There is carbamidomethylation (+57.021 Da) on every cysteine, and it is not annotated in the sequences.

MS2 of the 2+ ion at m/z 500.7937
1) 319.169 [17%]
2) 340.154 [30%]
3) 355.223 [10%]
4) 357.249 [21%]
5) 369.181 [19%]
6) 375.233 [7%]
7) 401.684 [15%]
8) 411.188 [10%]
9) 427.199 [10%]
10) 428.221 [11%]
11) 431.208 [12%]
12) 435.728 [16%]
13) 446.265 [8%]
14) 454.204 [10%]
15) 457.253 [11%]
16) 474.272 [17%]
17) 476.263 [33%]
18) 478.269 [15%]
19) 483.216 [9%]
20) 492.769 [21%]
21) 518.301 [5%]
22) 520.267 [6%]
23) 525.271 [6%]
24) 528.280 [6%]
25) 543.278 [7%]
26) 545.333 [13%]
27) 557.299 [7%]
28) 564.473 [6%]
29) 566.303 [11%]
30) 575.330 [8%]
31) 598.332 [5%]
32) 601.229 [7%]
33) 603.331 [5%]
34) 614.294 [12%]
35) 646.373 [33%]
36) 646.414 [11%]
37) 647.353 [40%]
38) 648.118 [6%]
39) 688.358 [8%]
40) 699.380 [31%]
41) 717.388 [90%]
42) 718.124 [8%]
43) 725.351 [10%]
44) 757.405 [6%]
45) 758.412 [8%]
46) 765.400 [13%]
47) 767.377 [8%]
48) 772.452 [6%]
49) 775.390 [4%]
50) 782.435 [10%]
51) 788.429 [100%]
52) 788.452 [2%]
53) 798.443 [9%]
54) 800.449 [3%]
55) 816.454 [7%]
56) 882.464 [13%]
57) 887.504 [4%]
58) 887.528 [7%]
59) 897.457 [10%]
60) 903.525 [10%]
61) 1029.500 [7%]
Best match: VIAGDVASLR
Probability: 98%
Modifications: none; Formula: C43H77N13O14; Error: +1.6 ppm; Matched intensity: 29%; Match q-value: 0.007; Protein match: LysR-family transcriptional regulator (CCNA_00832, A0A0H3C6M6); Location: 77-86; Species: Caulobacter vibrioides; Neutral mass: 999.573 Da; Order taken from the database: V1-I2, G4-D5, S8-R10
Annotated peaks: 375.233 is y3+, 446.265 is y4+, 545.333 is y5+, 699.380 is y7-H2O+, 717.388 is y7+, 788.429 is y8+

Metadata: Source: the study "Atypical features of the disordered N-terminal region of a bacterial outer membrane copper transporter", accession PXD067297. The biological material was derived from Caulobacter vibrioides NA1000. Recorded for this sample: strain: NA1000; medium: PYE. Cleaved with trypsin. The instrument was timsTOF Pro.